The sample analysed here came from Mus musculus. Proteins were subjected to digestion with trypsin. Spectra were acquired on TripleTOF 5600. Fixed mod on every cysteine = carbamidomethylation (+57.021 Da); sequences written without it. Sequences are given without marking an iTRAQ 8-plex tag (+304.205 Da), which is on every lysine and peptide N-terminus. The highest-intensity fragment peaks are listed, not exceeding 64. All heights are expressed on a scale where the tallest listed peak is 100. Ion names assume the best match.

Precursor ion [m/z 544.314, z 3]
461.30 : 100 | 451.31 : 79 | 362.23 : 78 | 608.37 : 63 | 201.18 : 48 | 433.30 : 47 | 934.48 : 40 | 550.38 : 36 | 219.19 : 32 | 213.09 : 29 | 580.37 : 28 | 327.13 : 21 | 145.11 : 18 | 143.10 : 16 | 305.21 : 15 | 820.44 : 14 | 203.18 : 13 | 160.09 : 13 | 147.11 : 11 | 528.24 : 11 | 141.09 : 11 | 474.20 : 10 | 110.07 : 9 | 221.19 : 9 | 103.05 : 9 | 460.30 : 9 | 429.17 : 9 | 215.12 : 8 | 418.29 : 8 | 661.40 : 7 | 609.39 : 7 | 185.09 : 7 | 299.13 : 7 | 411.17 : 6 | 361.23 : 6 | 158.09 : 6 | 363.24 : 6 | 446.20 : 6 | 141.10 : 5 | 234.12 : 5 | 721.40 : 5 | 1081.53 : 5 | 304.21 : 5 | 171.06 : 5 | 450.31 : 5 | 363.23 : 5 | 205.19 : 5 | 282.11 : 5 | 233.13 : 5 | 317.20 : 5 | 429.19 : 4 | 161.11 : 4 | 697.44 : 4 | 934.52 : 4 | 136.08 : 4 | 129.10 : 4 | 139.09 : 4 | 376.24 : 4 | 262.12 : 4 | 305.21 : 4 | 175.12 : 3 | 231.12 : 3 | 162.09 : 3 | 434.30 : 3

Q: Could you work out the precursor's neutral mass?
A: 1629.920 Da; that is (m/z − 1.00728) times 3.

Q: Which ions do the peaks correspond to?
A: y1 +K 451.31; y2 +V 550.38; y3 +F 697.44; b1 +G 362.23; b2 +V 461.30; b3 +F 608.37; b5 +PD 820.44; b6 +N 934.48; b7 +F 1081.53; y1-NH3 434.30; a2 433.30; a3 580.37; int(PD-CO) 185.09; int(PD) 213.09; int(NF-CO) 234.12; int(NF) 262.12; int(PDN) 327.13; int(FPDN) 474.20; tag ion 305.21

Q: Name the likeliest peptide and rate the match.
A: GVFPDNFVK
Match probability: 99%
Runners-up: none

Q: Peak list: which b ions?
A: b1, b2, b3, b5, b6 and b7.

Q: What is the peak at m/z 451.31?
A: m/z 451.31 is labelled y1, which refers to the last residue (K), charge 1+.

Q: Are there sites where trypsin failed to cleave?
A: Zero.

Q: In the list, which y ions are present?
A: y1, y2 and y3.